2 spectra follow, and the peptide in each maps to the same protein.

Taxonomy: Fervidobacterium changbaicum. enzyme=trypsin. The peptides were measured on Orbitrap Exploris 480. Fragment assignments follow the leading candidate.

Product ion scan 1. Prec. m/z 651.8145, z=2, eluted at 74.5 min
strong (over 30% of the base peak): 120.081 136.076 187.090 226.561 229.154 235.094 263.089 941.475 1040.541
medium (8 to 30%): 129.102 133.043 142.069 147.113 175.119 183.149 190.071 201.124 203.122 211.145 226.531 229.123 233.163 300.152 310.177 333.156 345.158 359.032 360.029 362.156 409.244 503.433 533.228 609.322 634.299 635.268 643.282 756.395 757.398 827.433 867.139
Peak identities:
mz,ion
147.113,y1 +K
310.177,y2 +Y
409.244,y3 +V
609.322,y5 +AE
756.395,y6 +F
827.433,y7 +A
941.475,y8 +N
1040.541,y9 +V
263.089,b2 +MM
362.156,b3 +V
129.102,y1-18
235.094,a2
333.156,int(NAF)
345.158,int(MVN)
120.081,imm F
136.076,imm Y
Peptide: MMVNAFAEVYK
Assignment confidence: 99%
Competing matches: none

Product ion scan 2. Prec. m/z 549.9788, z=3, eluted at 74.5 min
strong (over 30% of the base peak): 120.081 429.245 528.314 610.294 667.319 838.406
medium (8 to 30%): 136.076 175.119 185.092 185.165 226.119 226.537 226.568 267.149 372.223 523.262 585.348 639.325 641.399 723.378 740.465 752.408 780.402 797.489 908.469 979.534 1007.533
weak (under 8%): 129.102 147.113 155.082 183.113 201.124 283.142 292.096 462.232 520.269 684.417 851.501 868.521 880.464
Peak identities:
mz,ion
147.113,y1 +K
372.223,y3 +PQ
429.245,y4 +G
528.314,y5 +V
641.399,y6 +L
740.465,y7 +V
868.521,y8 +Q
667.319,b5
780.402,b6 +I
908.469,b7 +Q
1007.533,b8 +V
129.102,y1-18
851.501,y8-17
520.269,b4-18
639.325,a5
752.408,a6
880.464,a7
979.534,a8
155.082,int(GP)
226.119,int(PQ)
283.142,int(GPQ)
120.081,imm F
Peptide: RFFSEIQVLVGPQK
Assignment confidence: 99%
Competing matches: none

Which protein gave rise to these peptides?
Glutamate dehydrogenase (CBS1_04315, A0ABX5QRC7).

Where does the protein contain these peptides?
RFFSEIQVLVGPQK (135-148), MMVNAFAEVYK (384-394).

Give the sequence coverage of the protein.
25 of 427 residues, which is 6%.